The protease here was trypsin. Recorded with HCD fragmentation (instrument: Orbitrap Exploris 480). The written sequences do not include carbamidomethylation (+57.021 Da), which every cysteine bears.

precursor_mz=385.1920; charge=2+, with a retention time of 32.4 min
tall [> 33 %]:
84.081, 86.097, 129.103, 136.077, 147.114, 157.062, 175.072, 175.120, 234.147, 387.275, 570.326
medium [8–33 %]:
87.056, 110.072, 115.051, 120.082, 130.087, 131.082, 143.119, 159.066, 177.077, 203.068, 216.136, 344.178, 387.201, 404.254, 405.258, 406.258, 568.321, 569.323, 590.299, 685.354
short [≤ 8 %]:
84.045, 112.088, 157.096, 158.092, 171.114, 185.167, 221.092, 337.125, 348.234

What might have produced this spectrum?
1. SDYGLSK (probable, 90%)

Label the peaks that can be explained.
Y immonium: 136.08
L/I immonium: 86.10
y1-18: 129.10
y2: 234.15
K-17 immonium: 84.08
a2: 175.07
y1: 147.11
y1-17: 130.09
b2: 203.07
y4: 404.25
y2-18: 216.14

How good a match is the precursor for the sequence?
Since the calculated m/z is 385.1900, the error works out to +5.3 ppm.

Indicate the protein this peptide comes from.
Apolipophorins (A0A8R2AHC4), residues 2376 to 2382 (not unique: other genes encoding it, 2).

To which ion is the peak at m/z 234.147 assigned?
m/z 234.147 is identified as y2, representing the last 2 residues (SK), charge 1+.